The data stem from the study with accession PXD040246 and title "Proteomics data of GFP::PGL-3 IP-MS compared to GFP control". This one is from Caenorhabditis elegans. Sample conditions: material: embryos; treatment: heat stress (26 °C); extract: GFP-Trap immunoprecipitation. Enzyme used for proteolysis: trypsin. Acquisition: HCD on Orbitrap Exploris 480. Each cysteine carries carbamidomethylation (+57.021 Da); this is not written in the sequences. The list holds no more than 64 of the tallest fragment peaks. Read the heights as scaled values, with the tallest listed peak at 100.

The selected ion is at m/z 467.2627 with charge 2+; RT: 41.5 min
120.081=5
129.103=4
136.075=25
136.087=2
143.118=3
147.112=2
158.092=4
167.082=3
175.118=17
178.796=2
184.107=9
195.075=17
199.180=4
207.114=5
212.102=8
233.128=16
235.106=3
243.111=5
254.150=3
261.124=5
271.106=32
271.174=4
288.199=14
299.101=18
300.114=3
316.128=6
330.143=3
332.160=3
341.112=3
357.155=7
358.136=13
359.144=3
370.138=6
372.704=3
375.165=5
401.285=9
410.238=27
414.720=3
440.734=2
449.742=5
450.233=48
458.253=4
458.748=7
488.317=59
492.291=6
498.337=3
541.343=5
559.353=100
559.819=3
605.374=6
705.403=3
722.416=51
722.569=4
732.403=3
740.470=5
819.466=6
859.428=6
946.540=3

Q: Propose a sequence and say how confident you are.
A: NPYASILR
Confidence: 99%

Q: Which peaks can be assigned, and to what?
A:
m/z 136.075: Y immonium
m/z 158.092: y1-NH3
m/z 175.118: y1
m/z 184.107: a2
m/z 195.075: b2-NH3
m/z 207.114: internal YA-CO
m/z 212.102: b2
m/z 233.128: internal PY-CO
m/z 235.106: internal YA
m/z 261.124: internal PY
m/z 271.174: y2-NH3
m/z 288.199: y2
m/z 332.160: internal PYA
m/z 357.155: b3-H2O
m/z 358.136: b3-NH3
m/z 375.165: b3
m/z 401.285: y3
m/z 410.238: y7++
m/z 458.253: precursor-H2O++
m/z 458.748: precursor-NH3++
m/z 488.317: y4
m/z 541.343: y5-H2O
m/z 559.353: y5
m/z 722.416: y6
m/z 819.466: y7

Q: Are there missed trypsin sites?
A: There are none.